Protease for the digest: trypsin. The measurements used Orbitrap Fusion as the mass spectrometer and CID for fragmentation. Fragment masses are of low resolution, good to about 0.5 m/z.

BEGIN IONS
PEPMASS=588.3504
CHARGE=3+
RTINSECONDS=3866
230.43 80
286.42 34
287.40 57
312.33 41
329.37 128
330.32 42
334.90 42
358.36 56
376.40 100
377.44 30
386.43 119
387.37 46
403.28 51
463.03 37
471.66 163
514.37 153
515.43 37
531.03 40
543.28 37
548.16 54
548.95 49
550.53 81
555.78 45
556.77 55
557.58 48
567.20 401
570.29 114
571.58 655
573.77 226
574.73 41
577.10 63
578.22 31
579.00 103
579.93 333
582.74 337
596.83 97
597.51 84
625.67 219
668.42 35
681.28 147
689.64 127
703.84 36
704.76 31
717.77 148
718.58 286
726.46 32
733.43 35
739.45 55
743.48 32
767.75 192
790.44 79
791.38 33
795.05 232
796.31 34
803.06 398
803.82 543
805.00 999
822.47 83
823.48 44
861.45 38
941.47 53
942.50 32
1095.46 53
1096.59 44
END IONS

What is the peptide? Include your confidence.
[TMT6plex]-GVQGPPGPTGK[TMT6plex]PGR
Posterior probability: 99%

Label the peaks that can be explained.
329.37 is y3, 743.48 is y5, 471.66 is y7++, 596.83 is y10++, 625.67 is y11++, 689.64 is y12++, 287.40 is b1, 386.43 is b2, 514.37 is b3, 571.58 is b4, 822.47 is b7, 795.05 is b13++, 312.33 is y3-NH3, 358.36 is a2, 582.74 is parent-H2O+++, 515.43 is b3 13C, 823.48 is b7 13C

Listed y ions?
y3, y5, y7, y10, y11 and y12.